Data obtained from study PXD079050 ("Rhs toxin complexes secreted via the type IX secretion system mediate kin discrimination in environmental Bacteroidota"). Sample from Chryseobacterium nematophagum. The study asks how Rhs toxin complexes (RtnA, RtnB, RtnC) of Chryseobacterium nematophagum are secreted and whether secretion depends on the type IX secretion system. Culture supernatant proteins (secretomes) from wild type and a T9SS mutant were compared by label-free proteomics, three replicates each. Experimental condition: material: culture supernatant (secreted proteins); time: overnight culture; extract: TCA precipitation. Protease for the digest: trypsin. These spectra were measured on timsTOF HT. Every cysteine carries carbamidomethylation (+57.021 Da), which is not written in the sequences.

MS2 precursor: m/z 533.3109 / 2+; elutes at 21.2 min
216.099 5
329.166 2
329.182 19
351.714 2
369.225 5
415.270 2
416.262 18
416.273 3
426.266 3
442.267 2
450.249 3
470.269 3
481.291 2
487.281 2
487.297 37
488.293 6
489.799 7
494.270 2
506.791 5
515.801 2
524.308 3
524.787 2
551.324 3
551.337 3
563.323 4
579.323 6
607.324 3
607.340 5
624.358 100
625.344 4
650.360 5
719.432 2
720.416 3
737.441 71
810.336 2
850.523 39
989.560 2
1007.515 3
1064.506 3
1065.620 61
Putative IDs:
1) SQLLHAGAIR | 0.99
Mods: none
Molecular formula: C46H80N16O13
Calculated mass: 1064.6091 Da
Explained intensity: 86%
Cleavages seen: 6 of 9
Source protein: Phosphoribosylamine--glycine ligase (purD, A0A3M7LCL0)
Location: 353-362
Cleavage: one end was not made by the enzyme
Residues the ladder does not order: G7-R10
Fragment ions:
416.262,y4
487.297,y5
624.358,y6
737.441,y7
369.225,y7^2
850.523,y8
489.799,y9^2
216.099,b2
329.182,b3
442.267,b4
579.323,b5
650.360,b6
470.269,y5-NH3
607.324,y6-NH3
720.416,y7-NH3
481.291,y9-NH3^2
524.308,prec-H2O^2
1065.620,prec